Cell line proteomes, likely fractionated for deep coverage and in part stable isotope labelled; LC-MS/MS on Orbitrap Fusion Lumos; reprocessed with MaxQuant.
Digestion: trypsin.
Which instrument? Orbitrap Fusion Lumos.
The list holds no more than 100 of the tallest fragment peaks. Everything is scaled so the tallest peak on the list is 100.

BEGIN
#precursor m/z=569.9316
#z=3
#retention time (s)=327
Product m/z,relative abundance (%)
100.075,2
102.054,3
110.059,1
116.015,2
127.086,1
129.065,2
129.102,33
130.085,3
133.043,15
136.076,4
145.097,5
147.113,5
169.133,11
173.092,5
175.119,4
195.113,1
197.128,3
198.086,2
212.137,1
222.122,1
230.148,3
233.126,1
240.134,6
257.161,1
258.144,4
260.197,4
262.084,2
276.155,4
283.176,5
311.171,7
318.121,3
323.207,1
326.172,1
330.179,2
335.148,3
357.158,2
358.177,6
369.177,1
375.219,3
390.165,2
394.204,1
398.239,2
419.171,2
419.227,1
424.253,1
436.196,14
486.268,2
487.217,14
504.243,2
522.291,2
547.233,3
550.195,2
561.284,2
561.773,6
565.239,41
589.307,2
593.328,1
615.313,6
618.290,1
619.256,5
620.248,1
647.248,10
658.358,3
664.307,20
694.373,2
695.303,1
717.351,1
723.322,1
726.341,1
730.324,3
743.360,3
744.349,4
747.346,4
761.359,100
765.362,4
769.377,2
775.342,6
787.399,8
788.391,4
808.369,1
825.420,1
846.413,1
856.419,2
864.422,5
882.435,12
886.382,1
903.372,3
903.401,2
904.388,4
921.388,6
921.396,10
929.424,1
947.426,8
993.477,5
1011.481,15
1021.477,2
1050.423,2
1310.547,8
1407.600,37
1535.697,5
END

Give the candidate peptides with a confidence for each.
ATKPPYEC[+57.0215]PVETC[+57.0215]R (confidence 0.99)

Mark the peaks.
{"102.054": "imm E", "133.043": "imm C(cam)", "136.076": "imm Y", "145.097": "a2", "169.133": "internal-PV-CO", "173.092": "b2", "175.119": "y1", "195.113": "internal-PP", "197.128": "internal-PV", "212.137": "internal-TK-H2O", "230.148": "internal-TK", "262.084": "internal-TC[+57.0215]", "283.176": "b3-H2O", "318.121": "y2-NH3", "323.207": "internal-KPP", "326.172": "internal-PVE", "335.148": "y2", "357.158": "internal-C[+57.0215]PV", "358.177": "internal-PPY", "390.165": "internal-PYE", "394.204": "b7(2+)", "398.239": "b4", "419.171": "y3-NH3", "424.253": "internal-TKPP", "436.196": "y3", "486.268": "internal-KPPY", "487.217": "internal-PPYE", "547.233": "y4-H2O", "550.195": "internal-PYEC[+57.0215]", "565.239": "y4", "647.248": "internal-PPYEC[+57.0215]", "658.358": "b6", "664.307": "y5", "695.303": "y11-H2O(2+)", "761.359": "y6", "787.399": "b7", "903.372": "y7-H2O", "921.388": "y7", "929.424": "b8-H2O", "947.426": "b8", "1050.423": "y8", "1310.547": "y10", "1407.600": "y11", "1535.697": "y12"}

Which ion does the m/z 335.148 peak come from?
m/z 335.148 is due to y2, that is, the last 2 residues (CR), charge 1+.